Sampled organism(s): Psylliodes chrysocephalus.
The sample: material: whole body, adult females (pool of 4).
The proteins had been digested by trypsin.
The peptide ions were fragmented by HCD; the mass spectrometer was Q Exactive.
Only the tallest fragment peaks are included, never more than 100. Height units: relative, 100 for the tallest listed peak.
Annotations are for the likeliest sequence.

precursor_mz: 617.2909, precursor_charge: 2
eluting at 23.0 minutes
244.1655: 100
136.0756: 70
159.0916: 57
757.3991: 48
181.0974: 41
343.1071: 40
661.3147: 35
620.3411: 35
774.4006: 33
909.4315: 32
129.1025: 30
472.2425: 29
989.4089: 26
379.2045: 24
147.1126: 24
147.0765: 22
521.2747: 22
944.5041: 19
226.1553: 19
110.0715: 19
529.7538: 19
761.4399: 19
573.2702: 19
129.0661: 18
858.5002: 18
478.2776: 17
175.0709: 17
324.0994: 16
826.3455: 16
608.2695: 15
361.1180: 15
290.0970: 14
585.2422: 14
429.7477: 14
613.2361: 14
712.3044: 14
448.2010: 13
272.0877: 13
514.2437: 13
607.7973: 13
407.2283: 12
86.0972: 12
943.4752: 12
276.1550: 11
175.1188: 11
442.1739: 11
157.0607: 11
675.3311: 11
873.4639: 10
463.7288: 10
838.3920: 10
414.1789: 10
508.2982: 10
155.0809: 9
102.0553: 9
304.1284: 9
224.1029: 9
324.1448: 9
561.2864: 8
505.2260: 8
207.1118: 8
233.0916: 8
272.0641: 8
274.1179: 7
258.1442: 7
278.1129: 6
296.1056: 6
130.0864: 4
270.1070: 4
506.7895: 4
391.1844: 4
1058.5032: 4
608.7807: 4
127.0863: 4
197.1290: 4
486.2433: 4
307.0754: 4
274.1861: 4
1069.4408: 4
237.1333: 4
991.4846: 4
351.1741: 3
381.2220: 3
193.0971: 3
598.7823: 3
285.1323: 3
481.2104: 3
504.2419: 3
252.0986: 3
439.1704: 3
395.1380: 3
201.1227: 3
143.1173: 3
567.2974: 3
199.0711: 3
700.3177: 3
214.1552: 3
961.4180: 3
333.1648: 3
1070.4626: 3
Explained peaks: 86.0972 imm L/I; 102.0553 a1; 129.1025 y1-H2O; 130.0864 y1-NH3; 147.1126 y1; 258.1442 y2-H2O; 276.1550 y2; 343.1071 b3-H2O; 361.1180 b3; 391.1844 y3; 442.1739 b4-H2O; 505.2260 y4; 573.2702 b5; 608.7807 precursor-NH3^2+; 661.3147 y6; 774.4006 y7; 873.4639 y8; 944.5041 y9
Match: EC[+57.0215]AVLGVNDEK (very strong)
Share of listed intensity explained: 21%
Backbone bonds with an ion: 8 of 10
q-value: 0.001
Protein: Acyl-CoA synthetase family member 3, mitochondrial (PSYICH_LOCUS14897, A0A9P0GLV9)
Neutral mass: 1232.567 Da
Further peaks fit a co-eluting peptide: SSDWHVNYPK (2+), giving 175.0709 b2; 244.1655 y2; 290.0970 b3; 407.2283 y3; 521.2747 y4; 613.2361 b5; 620.3411 y5; 712.3044 b6; 757.3991 y6; 826.3455 b7; 943.4752 y7; 989.4089 b8; 1058.5032 y8